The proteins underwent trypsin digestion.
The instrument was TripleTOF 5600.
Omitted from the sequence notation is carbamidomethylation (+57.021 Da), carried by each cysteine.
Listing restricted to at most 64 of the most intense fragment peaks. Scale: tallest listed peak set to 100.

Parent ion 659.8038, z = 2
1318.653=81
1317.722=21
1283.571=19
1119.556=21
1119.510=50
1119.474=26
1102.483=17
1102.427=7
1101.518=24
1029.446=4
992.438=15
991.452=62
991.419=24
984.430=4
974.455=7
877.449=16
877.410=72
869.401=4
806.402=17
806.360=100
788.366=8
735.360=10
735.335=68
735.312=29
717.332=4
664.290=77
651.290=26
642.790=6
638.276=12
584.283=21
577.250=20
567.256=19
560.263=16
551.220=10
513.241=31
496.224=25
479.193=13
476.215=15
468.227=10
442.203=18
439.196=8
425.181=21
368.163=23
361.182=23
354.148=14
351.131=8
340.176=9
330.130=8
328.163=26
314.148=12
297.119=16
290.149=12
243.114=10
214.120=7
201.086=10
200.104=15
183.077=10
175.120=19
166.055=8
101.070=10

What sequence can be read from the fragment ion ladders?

Precursor at m/z 659.8038 and 2+, hence neutral mass 1317.593 Da.

Stepping through the y ions from the C-terminus, beginning from water plus a proton (19.018):
y1 175.120: +156.102 = R
y2 290.149: +115.029 = D
y3 361.182: +71.033 = A
y4 476.215: +115.033 = D
y5 577.250: +101.035 = T
y6 664.290: +87.040 = S
y7 735.335: +71.045 = A
y8 806.360: +71.025 = A
y9 877.410: +71.050 = A
y10 991.452: +114.042 = N
y11 1119.510: +128.058 = Q
Step from the last y ion to MH+: 199.09 = a gap, perhaps A + Q

The b ladder begins at 1.007 (a proton) and is read from the N-terminus:
b2 200.104: +199.097 = a gap, perhaps A + Q
b3 328.163: +128.059 = Q
b4 442.203: +114.040 = N
b5 513.241: +71.038 = A
b6 584.283: +71.042 = A
b? 1029.446: +445.163 = a gap that this step does not resolve
From the last b ion up to MH+ less water: 271.14 = a gap, perhaps D + R

Partial sequence: (199.097 Da)QNAAASTDADR.

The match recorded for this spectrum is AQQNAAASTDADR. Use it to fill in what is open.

199.097 = AQ (calculated 199.096)
Its calculated mass is 1317.591 Da, and the precursor gives 1317.593.

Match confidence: near certain, 99%
Assigned peaks: y1 (175.120); y2 (290.149); y3 (361.182); y4 (476.215); y5 (577.250); y6 (664.290); y7 (735.335); y7(2+) (368.163); y8 (806.360); y9 (877.410); y9(2+) (439.196); y10 (991.452); y10(2+) (496.224); y11 (1119.510); y11(2+) (560.263); b2 (200.104); b3 (328.163); b4 (442.203); b5 (513.241); b6 (584.283); b11 (1029.446); y7-H2O (717.332); y8-H2O (788.366); y11-H2O (1101.518); y11-NH3 (1102.483); b2-NH3 (183.077); b4-NH3 (425.181); b6-NH3 (567.256); precursor-NH3(2+) (651.290); internal-AAA (214.120); internal-QNA (314.148)